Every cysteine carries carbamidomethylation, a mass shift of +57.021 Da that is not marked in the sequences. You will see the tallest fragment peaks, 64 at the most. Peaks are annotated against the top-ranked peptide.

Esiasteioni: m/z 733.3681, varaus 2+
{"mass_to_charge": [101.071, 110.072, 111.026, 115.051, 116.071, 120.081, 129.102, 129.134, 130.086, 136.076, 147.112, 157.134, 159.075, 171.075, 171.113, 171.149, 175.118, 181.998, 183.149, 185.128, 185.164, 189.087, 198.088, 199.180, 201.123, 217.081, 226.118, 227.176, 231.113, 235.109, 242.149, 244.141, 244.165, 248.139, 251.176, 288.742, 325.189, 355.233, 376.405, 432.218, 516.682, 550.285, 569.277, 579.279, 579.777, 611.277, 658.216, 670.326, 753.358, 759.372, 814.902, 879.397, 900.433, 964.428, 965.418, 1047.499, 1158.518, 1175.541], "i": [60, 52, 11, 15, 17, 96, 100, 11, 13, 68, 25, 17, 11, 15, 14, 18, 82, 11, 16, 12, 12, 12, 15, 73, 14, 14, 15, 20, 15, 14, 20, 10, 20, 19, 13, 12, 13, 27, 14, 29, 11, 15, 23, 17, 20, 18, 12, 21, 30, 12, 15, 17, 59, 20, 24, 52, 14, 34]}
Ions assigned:
101.071: Imm-Q
110.072: Imm-H
120.081: Imm-F
175.118: y1
199.180: a2
227.176: b2
355.233: b3
432.218: y3
569.277: y4
611.277: y9-H2O^2
670.326: y5
753.358: y6-CH4SO
900.433: y7-CH4SO
964.428: y7
1047.499: y8-CH4SO
Rank 1: LLQFFM(ox)THQER
Estimated confidence: secure
Modifications: oxidation on M6
Molecular formula: C66H100N18O18S
Calculated monoisotopic mass: 1464.7184 Da
Precursor mass error: +2.2 ppm
Intensity explained: 45%
Cleavages seen: 7 of 10
Observed mass: 1464.722 Da

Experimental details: Enzyme: trypsin. How were the spectra acquired? On Q Exactive, using HCD.